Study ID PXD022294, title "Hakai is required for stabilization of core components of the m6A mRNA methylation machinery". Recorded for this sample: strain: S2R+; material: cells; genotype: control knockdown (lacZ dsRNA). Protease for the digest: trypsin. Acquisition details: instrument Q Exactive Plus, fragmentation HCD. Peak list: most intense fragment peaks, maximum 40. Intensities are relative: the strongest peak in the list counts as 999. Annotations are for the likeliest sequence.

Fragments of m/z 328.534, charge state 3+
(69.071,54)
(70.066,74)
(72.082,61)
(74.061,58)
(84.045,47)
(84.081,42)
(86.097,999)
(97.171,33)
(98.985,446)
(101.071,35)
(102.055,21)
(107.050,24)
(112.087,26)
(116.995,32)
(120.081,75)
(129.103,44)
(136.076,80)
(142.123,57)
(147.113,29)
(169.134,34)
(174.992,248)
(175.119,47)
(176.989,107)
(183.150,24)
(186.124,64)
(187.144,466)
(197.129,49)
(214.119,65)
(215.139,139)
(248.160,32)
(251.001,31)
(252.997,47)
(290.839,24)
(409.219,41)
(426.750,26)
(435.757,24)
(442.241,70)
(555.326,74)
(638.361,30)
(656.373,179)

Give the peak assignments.
86.097 [L/I immonium], 187.144 [a2], 656.373 [y6], 215.139 [b2], 555.326 [y5], 442.241 [y4], 74.061 [y1 2+], 197.129 [b2-H2O], 129.103 [y1-H2O], 84.081 [K-NH3 immonium], 409.219 [internal TLGH], 248.160 [y2], 638.361 [y6-H2O], 147.113 [y1], 426.750 [y8-H2O 2+], 435.757 [y8 2+], 290.839 [y8 3+]

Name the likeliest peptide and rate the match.
ITLTLGHTK, probability 0.99